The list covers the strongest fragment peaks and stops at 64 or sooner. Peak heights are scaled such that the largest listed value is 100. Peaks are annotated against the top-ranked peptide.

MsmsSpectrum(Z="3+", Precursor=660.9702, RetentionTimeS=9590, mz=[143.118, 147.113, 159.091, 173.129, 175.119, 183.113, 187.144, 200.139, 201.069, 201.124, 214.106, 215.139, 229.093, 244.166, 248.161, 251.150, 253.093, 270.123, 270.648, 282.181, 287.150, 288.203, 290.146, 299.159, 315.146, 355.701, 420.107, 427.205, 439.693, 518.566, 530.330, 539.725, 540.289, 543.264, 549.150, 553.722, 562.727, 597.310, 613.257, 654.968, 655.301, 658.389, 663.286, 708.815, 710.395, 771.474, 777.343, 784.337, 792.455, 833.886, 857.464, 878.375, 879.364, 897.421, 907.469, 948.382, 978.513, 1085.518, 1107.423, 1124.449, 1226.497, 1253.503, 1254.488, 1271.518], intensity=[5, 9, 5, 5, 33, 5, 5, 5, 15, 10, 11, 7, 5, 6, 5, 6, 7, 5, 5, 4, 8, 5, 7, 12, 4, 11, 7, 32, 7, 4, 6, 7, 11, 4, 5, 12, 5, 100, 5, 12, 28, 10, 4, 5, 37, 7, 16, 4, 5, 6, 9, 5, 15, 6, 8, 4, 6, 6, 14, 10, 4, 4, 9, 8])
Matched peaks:
y1 +R	175.119
y2 +D	290.146
y3 +H	427.205
y3++	214.106
y4 +I	540.289
y4++	270.648
y5 +G	597.310
y5++	299.159
y6 +L	710.395
y6++	355.701
y7 +F	857.464
y8 +C[Nethylmaleimide]	1085.518
y8++	543.264
y11++ +DTD	708.815
y12++ +H	777.343
y12+++	518.566
y13++ +L	833.886
b2 +QW	315.146
b8	1124.449
b8++	562.727
b9 +F	1271.518
b5-NH3	663.286
b7-H2O	878.375
b7-NH3	879.364
b7-H2O++	439.693
b8-NH3	1107.423
b8-H2O++	553.722
b9-H2O	1253.503
b9-NH3	1254.488
a2	287.150
parent-H2O+++	654.968
parent-NH3+++	655.301
internal LH	251.150
internal HD	253.093
Imm-W	159.091
Possible sequences:
1) QWLHDTDC[Nethylmaleimide]FLGIHDR [99%]
Theoretical neutral mass: 1979.8948 Da | Error: -3.1 ppm | Backbone bonds with an ion: 11 of 14 | Protein: GH01576p (msk, Q86NK4) | Position in protein: 817-831 | Species: Drosophila melanogaster | Precursor neutral mass: 1979.889 Da | Order not fixed by the main ion series: Q1-W2, D5-D7

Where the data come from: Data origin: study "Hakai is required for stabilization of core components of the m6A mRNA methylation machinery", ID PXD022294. Source organism: Drosophila melanogaster. Conditions of this sample: strain: S2R+; material: cells; genotype: control knockdown (lacZ dsRNA). Digestion: trypsin. Instrument: Q Exactive Plus (fragmentation by HCD).